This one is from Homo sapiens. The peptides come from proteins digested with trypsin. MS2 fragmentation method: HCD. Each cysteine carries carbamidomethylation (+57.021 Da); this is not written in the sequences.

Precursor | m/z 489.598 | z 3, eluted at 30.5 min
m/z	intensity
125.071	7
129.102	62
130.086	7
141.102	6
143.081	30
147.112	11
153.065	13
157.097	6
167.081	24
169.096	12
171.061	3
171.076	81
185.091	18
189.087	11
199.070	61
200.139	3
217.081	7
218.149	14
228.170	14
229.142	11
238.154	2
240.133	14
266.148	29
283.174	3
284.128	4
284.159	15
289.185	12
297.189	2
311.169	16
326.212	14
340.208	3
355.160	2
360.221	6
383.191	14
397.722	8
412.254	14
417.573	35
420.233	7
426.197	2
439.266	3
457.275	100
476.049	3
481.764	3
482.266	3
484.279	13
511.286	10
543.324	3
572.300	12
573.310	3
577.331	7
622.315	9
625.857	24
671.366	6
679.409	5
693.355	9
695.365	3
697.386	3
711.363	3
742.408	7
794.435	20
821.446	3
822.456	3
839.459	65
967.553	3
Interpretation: [Acetyl]-SSPSVKPAVDPAAAK
Conf.: near certain
Runners-up: none
Modifications: acetylation on the N-terminus; Share of listed intensity explained: 76%; From protein: Anamorsin (CIAPIN1, Q6FI81); Position in protein: 182-196; Residues whose order the peaks leave open: S1-S2, S4-V5
Explained peaks: {"y1-H2O": 129.102, "y1-NH3": 130.086, "int PA-CO": 141.102, "int AA": 143.081, "y1": 147.112, "int SP-CO": 157.097, "int SP-H2O": 167.081, "int PA": 169.096, "int SP": 185.091, "a2": 189.087, "b2-H2O": 199.070, "y2-H2O": 200.139, "b2": 217.081, "y2": 218.149, "int VK": 228.170, "y5++": 229.142, "int PAA": 240.133, "int PSV-H2O": 266.148, "int PSV": 284.159, "y3": 289.185, "int KPA": 297.189, "int PAAA": 311.169, "int DPAA": 355.160, "y4": 360.221, "int PAVD": 383.191, "int PSVK": 412.254, "y13+++": 417.573, "y9++": 420.233, "y5": 457.275, "y10++": 484.279, "y6": 572.300, "y12++": 577.331, "y13++": 625.857, "y7": 671.366, "y8": 742.408, "y9-H2O": 821.446, "y9": 839.459, "y10": 967.553}